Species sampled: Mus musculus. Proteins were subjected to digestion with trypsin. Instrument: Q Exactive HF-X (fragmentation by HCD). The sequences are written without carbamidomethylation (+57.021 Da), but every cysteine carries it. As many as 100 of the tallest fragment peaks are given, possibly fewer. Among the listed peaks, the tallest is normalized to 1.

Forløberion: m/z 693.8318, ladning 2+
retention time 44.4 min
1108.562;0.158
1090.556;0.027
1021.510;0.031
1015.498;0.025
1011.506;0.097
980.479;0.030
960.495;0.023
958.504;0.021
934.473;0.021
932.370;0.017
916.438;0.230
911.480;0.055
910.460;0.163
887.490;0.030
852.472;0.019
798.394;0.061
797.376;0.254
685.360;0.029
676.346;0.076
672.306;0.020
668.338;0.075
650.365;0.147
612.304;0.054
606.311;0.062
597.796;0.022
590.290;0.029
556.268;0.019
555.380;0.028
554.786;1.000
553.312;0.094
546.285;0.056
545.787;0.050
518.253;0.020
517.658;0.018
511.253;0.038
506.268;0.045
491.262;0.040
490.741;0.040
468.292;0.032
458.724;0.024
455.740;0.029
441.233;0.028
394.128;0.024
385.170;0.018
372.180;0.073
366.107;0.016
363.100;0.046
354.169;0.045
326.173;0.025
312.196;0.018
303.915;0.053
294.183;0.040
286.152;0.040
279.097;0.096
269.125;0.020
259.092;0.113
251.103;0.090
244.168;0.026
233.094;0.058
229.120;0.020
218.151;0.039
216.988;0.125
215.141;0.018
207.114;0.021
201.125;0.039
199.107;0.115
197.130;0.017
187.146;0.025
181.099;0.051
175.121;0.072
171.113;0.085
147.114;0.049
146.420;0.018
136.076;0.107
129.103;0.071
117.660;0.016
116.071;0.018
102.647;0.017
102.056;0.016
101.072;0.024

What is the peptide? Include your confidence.
YDPTIEDSYRK
Est. probability: 99%

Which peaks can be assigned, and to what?
102.056 = Imm-E, 129.103 = y1-H2O, 136.076 = Imm-Y, 147.114 = y1, 171.113 = internal-PT-CO, 181.099 = internal-PT-H2O, 187.146 = internal-TI-CO, 197.130 = internal-TI-H2O, 199.107 = internal-PT, 215.141 = internal-TI, 251.103 = a2, 279.097 = b2, 441.233 = internal-PTIE, 455.740 = y7 2+, 506.268 = y8 2+, 545.787 = y9-H2O 2+, 546.285 = y9-H2O 2+ isotope, 553.312 = y4, 554.786 = y9 2+, 590.290 = b5, 612.304 = y10 2+, 668.338 = y5, 797.376 = y6, 910.460 = y7, 1011.506 = y8, 1090.556 = y9-H2O, 1108.562 = y9

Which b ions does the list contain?
b2 and b5.

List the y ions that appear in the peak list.
y1, y4, y5, y6, y7, y8, y9 and y10.

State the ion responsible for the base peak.
m/z 554.786 is due to y9 2+, that is, the last 9 residues (PTIEDSYRK), charge 2+.

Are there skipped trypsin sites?
1 (after R10).